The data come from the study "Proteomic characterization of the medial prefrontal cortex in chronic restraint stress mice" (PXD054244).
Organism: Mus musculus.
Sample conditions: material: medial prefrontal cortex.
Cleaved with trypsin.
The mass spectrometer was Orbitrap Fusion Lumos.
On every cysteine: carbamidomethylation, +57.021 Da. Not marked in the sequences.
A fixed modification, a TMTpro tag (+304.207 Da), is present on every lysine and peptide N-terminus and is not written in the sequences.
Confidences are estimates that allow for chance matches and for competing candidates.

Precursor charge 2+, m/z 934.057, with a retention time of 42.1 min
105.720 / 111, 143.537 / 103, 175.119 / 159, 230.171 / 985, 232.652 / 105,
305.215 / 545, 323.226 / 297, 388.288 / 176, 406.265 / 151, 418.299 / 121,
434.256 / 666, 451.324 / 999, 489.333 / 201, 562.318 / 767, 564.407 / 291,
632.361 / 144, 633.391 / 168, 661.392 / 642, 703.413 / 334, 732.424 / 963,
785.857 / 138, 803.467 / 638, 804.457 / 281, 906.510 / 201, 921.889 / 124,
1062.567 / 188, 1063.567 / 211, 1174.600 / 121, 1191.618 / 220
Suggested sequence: EQVAAMQAGLLK
Conf.: confident, 99%
Other candidates: none
Formula: C70[13C]14H145N17[15N]4O23S | Theoretical neutral mass: 1866.0894 Da | Matched intensity: 62% | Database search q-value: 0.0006 | Measured neutral mass: 1866.099 Da
Fragment assignments: 451.324 y1 | 564.407 y2 | 434.256 b1 | 562.318 b2 | 661.392 b3 | 732.424 b4 | 803.467 b5 | 1062.567 b7 | 406.265 a1 | 633.391 a3 | 305.215 cleaved tag | 1063.567 b7 M+1